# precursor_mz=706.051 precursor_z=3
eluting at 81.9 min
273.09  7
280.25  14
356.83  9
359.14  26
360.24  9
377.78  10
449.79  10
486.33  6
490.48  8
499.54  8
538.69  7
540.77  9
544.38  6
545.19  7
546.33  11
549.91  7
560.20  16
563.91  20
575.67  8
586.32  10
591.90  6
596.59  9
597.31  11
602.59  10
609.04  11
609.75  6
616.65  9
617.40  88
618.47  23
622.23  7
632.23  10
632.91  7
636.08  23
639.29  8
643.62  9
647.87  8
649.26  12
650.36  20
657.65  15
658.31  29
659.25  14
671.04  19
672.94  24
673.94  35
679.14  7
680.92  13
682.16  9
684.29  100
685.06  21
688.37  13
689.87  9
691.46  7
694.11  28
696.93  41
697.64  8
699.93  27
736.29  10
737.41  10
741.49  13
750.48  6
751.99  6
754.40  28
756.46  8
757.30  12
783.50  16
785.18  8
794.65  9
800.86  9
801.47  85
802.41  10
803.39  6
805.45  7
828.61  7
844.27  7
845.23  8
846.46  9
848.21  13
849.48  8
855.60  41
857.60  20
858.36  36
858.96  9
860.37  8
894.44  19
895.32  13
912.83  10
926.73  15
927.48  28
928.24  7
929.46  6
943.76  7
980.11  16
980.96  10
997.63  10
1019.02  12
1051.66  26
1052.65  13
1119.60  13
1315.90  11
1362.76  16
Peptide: (+229.16)-ATSGPSAPVTYTHPVVFR 0.99
Modifications: a TMT 6/10/11-plex tag on the N-terminus
Chemical formula: C94[13C]4H151N24[15N]O27
Theoretical neutral mass: 2115.1316 Da
Intensity explained: 34%
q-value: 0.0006
Source protein: E3 ubiquitin-protein ligase HECTD1 (PAPYR_7289, A0ABQ8UFU3)
Position in protein: 501-518
Taxon: Paratrimastix pyriformis
Neutral mass: 2115.131 Da
Order taken from the database: A1-T2, S3-G4, P5-S6, P14-R18
Ion assignments:
- 617.40: y5
- 754.40: y6
- 377.78: y6 2+
- 855.60: y7
- 1119.60: y9
- 560.20: y9 2+
- 609.75: y10 2+
- 1315.90: y11
- 658.31: y11 2+
- 694.11: y12 2+
- 858.36: y16 2+
- 546.33: b4
- 801.47: b7
- 997.63: b9
- 499.54: b9 2+
- 549.91: b10 2+
- 1362.76: b12
- 750.48: b13 2+
- 805.45: y15-H2O 2+
- 783.50: b7-H2O
- 490.48: b9-H2O 2+
- 273.09: a1
- 737.41: y13 2+ or y6-NH3
- 618.47: y5 M+1
- 802.41: b7 M+1

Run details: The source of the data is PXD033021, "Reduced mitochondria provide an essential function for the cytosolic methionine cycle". Species: Paratrimastix pyriformis. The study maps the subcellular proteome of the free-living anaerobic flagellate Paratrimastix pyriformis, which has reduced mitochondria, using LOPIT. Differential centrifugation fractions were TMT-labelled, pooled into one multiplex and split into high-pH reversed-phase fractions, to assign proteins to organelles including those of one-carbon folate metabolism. The sample: material: cells; tmt channels: differential centrifugation subcellular fractions (LOPIT). The digest was prepared with trypsin. For these measurements the instrument was Orbitrap Fusion and fragmentation was done by CID. Fragment masses are of low resolution, good to about 0.5 m/z.